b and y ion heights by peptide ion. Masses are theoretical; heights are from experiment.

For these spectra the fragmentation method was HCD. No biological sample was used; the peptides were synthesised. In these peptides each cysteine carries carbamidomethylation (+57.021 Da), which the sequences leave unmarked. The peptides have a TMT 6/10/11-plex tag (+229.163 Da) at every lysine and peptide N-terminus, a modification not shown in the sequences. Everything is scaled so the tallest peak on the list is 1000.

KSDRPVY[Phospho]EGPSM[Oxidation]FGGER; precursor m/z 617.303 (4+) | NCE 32
953.415: 120 (y_9), 799.340: 260 (y_7), 785.905: 680 (b_9++), 764.697: 100 (b_16+++), 757.394: 270 (b_8++), 721.683: 70 (b_15+++), 712.308: 200 (y_6), 702.676: 70 (b_14+++)
692.873: 70 (b_7++), 683.669: 80 (b_13+++), 634.646: 170 (b_12+++), 585.634: 290 (b_11+++), 565.273: 810 (y_5), 556.623: 230 (b_10+++), 524.273: 1000 (b_9+++), 505.265: 580 (b_8+++)
477.211: 120 (y_9++), 473.298: 160 (b_4++), 462.251: 160 (b_7+++), 448.700: 350 (y_8++), 418.204: 590 (y_4), 395.247: 210 (b_3++), 381.241: 60 (b_6+++), 361.183: 80 (y_3)
356.658: 110 (y_6++), 315.868: 40 (b_4+++), 283.140: 60 (y_5++), 175.119: 340 (y_1)

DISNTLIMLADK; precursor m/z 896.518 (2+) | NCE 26
1416.761: 333 (b_11), 986.572: 333 (b_7), 919.548: 167 (y_6), 873.488: 333 (b_6), 806.464: 333 (y_5), 675.424: 167 (y_4), 562.340: 333 (y_3), 491.303: 167 (y_2)
458.281: 167 (b_2), 376.276: 1000 (y_1), 345.197: 167 (b_1)

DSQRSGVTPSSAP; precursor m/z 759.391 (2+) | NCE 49
1173.586: 30 (y_12), 1060.558: 30 (b_8), 959.511: 60 (b_7), 860.442: 50 (b_6), 716.389: 40 (b_4), 622.825: 50 (b_10++), 579.309: 30 (b_9++), 560.288: 240 (b_3)
530.783: 50 (b_8++), 480.259: 60 (b_7++), 458.225: 30 (y_5), 432.229: 200 (b_2), 430.725: 100 (b_6++), 345.197: 380 (b_1), 187.108: 170 (y_2), 116.071: 1000 (y_1)

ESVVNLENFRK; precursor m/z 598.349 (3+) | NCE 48
1248.726: 50 (y_8), 1149.658: 50 (y_7), 1000.551: 30 (b_7), 922.531: 50 (y_5), 871.509: 60 (b_6), 793.488: 50 (y_4), 758.425: 580 (b_5), 644.382: 500 (b_4)
575.333: 30 (y_7++), 545.313: 1000 (b_3), 446.245: 890 (b_2), 397.248: 120 (y_4++), 376.276: 670 (y_1), 359.213: 410 (b_1), 340.226: 30 (y_3++)

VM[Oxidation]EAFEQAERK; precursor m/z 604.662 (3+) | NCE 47
1336.706: 20 (y_9), 1207.663: 50 (y_8), 1136.626: 70 (y_7), 989.558: 50 (y_6), 952.465: 20 (b_6), 823.422: 30 (b_5), 732.457: 90 (y_4), 676.354: 140 (b_4)
668.857: 90 (y_9++), 605.317: 210 (b_3), 604.335: 240 (y_8++), 568.817: 70 (y_7++), 532.377: 90 (y_2), 495.283: 40 (y_6++), 476.274: 80 (b_2), 430.761: 380 (y_5++)
376.276: 1000 (y_1), 366.732: 80 (y_4++), 331.213: 40 (y_3++), 329.239: 620 (b_1), 266.692: 280 (y_2++)

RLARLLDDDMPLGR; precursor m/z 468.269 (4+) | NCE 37
803.372: 30 (y_7), 714.895: 80 (b_10++), 688.345: 40 (y_6), 649.375: 740 (b_9++), 591.861: 130 (b_8++), 573.318: 80 (y_5), 534.348: 120 (b_7++), 476.933: 50 (b_10+++)
476.835: 30 (b_6++), 442.277: 730 (y_4), 433.252: 1000 (b_9+++), 420.292: 30 (b_5++), 394.910: 190 (b_8+++), 386.271: 20 (b_1), 363.750: 20 (b_4++), 356.568: 220 (b_7+++)
345.224: 260 (y_3), 242.836: 30 (b_4+++), 232.140: 130 (y_2), 221.642: 180 (y_4++), 175.119: 330 (y_1)

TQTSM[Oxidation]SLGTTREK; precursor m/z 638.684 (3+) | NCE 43
1120.652: 103 (y_8), 920.536: 205 (y_6), 881.424: 103 (b_6), 647.356: 577 (b_4), 634.348: 103 (y_9++), 560.830: 474 (y_8++), 560.324: 474 (b_3), 517.314: 680 (y_7++)
505.318: 756 (y_2), 460.772: 154 (y_6++), 459.276: 474 (b_2), 381.737: 333 (y_4++), 376.276: 718 (y_1), 331.218: 1000 (b_1)

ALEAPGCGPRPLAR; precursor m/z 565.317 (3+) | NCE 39
1335.704: 20 (b_11), 1151.610: 10 (y_11), 1082.550: 10 (b_9), 1080.573: 40 (y_10), 985.497: 40 (b_8), 928.476: 30 (b_7), 760.416: 190 (b_13++), 724.898: 90 (b_12++)
709.447: 10 (y_6), 697.372: 220 (y_13++), 640.830: 140 (y_12++), 619.829: 100 (b_10++), 614.371: 960 (b_4), 576.309: 570 (y_11++), 543.334: 1000 (b_3), 540.790: 290 (y_10++)
492.264: 10 (y_9++), 463.753: 40 (y_8++), 456.293: 490 (y_4), 414.291: 310 (b_2), 383.738: 90 (y_7++), 359.240: 20 (y_3), 355.227: 60 (y_6++), 301.207: 370 (b_1)
246.156: 70 (y_2), 228.650: 20 (y_4++), 175.119: 800 (y_1)

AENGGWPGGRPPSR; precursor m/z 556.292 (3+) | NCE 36
1066.554: 20 (y_10), 1055.511: 40 (b_9), 998.489: 30 (b_8), 844.415: 420 (b_6), 823.453: 200 (y_8), 746.878: 310 (b_13++), 726.401: 60 (y_7), 683.834: 130 (y_13++)
669.379: 20 (y_6), 658.336: 1000 (b_5), 619.313: 170 (y_12++), 606.310: 280 (b_10++), 601.314: 120 (b_4), 562.291: 50 (y_11++), 544.293: 90 (b_3), 533.781: 40 (y_10++)
505.270: 20 (y_9++), 456.257: 510 (y_4), 430.250: 130 (b_2), 412.230: 380 (y_8++), 359.204: 20 (y_3), 335.193: 260 (y_6++), 301.207: 80 (b_1), 262.151: 10 (y_2)
228.632: 20 (y_4++), 175.119: 510 (y_1)

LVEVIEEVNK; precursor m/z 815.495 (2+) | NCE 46
1041.603: 50 (b_7), 960.556: 30 (y_6), 912.560: 100 (b_6), 847.472: 50 (y_5), 783.518: 110 (b_5), 718.430: 50 (y_4), 670.434: 370 (b_4), 589.387: 100 (y_3)
571.365: 1000 (b_3), 490.319: 200 (y_2), 442.323: 440 (b_2), 376.276: 210 (y_1), 343.254: 920 (b_1)

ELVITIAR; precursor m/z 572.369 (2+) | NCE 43
898.581: 10 (b_6), 785.497: 380 (b_5), 684.449: 420 (b_4), 672.440: 90 (y_6), 573.372: 90 (y_5), 571.365: 1000 (b_3), 472.297: 690 (b_2), 460.288: 80 (y_4)
359.213: 480 (b_1), 246.156: 110 (y_2), 175.119: 740 (y_1)